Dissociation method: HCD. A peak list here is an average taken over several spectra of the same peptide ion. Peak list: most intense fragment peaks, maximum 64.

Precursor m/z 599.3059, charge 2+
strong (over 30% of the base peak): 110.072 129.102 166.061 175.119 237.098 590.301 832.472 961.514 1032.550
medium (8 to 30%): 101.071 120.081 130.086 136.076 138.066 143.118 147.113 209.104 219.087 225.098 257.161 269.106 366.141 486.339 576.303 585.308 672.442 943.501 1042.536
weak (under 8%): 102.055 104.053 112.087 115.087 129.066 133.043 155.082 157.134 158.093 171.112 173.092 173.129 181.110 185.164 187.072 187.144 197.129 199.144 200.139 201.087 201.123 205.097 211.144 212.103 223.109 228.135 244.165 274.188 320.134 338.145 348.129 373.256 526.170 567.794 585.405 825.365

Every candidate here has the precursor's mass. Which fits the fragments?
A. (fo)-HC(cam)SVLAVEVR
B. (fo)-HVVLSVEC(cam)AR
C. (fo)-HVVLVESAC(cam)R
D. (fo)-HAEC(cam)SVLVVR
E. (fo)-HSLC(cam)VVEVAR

Pick D, (fo)-HAEC(cam)SVLVVR.

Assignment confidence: very strong, 99%
What each peak is:
* 102.06 = Imm-E
* 110.07 = Imm-H
* 112.09 = Imm-R-NH3
* 133.04 = Imm-C(cam)
* 138.07 = a1
* 158.09 = y1-NH3
* 166.06 = b1
* 173.09 = internal-AE-CO
* 175.12 = y1
* 199.14 = internal-VV
* 201.09 = internal-AE
* 209.10 = a2
* 219.09 = b2-H2O
* 237.10 = b2
* 257.16 = y2-NH3
* 274.19 = y2
* 338.15 = a3
* 348.13 = b3-H2O
* 366.14 = b3
* 373.26 = y3
* 486.34 = y4
* 526.17 = b4
* 585.41 = y5
* 590.30 = parent-H2O++
* 672.44 = y6
* 832.47 = y7
* 943.50 = y8-H2O
* 961.51 = y8
* 1032.55 = y9